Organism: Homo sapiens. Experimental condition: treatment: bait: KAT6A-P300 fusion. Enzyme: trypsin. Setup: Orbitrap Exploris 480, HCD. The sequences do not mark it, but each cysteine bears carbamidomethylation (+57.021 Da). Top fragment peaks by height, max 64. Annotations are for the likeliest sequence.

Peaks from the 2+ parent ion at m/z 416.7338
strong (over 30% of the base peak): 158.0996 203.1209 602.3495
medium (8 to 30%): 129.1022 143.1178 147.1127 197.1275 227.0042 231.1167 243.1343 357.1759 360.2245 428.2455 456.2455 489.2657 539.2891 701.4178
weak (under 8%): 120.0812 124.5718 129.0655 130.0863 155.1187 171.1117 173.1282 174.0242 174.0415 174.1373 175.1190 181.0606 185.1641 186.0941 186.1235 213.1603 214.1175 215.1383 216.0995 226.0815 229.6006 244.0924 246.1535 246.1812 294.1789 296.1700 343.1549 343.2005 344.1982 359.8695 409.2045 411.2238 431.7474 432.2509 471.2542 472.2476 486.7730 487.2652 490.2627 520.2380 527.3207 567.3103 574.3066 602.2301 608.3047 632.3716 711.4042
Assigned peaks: y1 +K 147.1127, y2 +V 246.1812, y3 +N 360.2245, y4 +E 489.2657, y5 +L 602.3495, y6 +V 701.4178, b2 +MV 231.1167, b3 +L 344.1982, y1-H2O 129.1022, y1-NH3 130.0863, y3-NH3 343.2005, y4-H2O 471.2542, a2 203.1209, VL-CO internal 185.1641, NV-CO internal 186.1235, VL internal 213.1603, NV internal 214.1175, LE-CO internal 215.1383, EN-CO internal 216.0995, EN-H2O internal 226.0815, LE internal 243.1343, EN internal 244.0924, LEN internal 357.1759, VLEN internal 456.2455
Candidate peptides: {"MVLENVK": 0.99}
Modified residues: none; Explained intensity: 66%; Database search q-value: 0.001; Protein: Small nuclear ribonucleoprotein Sm D2 (SNRPD2, P62316); Organism: Homo sapiens; Cleavage: one end was not made by the enzyme; Order not shown by the fragments: none